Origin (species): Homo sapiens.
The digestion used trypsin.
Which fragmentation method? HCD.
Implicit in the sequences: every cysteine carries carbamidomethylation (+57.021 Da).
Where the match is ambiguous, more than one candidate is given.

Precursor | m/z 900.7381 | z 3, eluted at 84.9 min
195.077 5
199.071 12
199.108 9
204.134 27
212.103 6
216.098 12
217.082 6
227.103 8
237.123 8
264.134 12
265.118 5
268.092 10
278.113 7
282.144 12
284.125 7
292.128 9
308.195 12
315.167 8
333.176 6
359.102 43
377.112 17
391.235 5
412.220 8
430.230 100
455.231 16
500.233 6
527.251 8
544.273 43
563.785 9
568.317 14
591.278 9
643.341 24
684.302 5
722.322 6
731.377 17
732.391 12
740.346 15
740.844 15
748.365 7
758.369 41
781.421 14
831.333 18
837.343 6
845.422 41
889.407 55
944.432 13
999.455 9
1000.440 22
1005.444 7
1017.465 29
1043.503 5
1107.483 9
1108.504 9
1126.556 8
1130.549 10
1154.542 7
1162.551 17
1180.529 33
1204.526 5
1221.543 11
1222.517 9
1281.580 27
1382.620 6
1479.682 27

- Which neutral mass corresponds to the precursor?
  2699.192 Da, calculated as (m/z − 1.00728) × 3.

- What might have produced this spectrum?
  DTCPPLM[Oxidation]LYNPTTYQMDVNPEGK, 99%

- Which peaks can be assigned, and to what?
  b2-H2O = 199.07 | internal PT = 199.11 | y2 = 204.13 | internal NP = 212.10 | b2 = 217.08 | internal PE = 227.10 | internal TY-CO = 237.12 | internal YQ-CO = 264.13 | internal TY = 265.12 | internal YN = 278.11 | internal PEG = 284.13 | internal YQ = 292.13 | internal PPL = 308.20 | y3-H2O = 315.17 | y3 = 333.18 | b3-H2O = 359.10 | b3 = 377.11 | y4-H2O = 412.22 | y4 = 430.23 | internal PPLM[Oxidation] = 455.23 | y9-H2O++ = 500.23 | y5-NH3 = 527.25 | y5 = 544.27 | internal PPLM[Oxidation]L = 568.32 | internal PTTYQ = 591.28 | y6 = 643.34 | b6 = 684.30 | internal PTTYQM = 722.32 | internal PPLM[Oxidation]LY = 731.38 | y13++ = 740.35 | y13++ isotope = 740.84 | internal PLM[Oxidation]LYN = 748.37 | y7 = 758.37 | b7 = 831.33 | y8 = 889.41 | y9-H2O = 999.46 | y9-NH3 = 1000.44 | y9 = 1017.47 | b9 = 1107.48 | y20-CH4SO++ = 1130.55 | y20++ = 1162.55 | y10 = 1180.53 | y11 = 1281.58 | y12 = 1382.62 | y13 = 1479.68

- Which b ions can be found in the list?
  b2, b3, b6, b7 and b9.

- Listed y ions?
  y2, y3, y4, y5, y6, y7, y8, y9, y10, y11, y12, y13 and y20.

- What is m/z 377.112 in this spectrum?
  The m/z 377.112 peak is b3, meaning the first 3 residues (DTC), charge 1+.

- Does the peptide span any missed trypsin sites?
  None.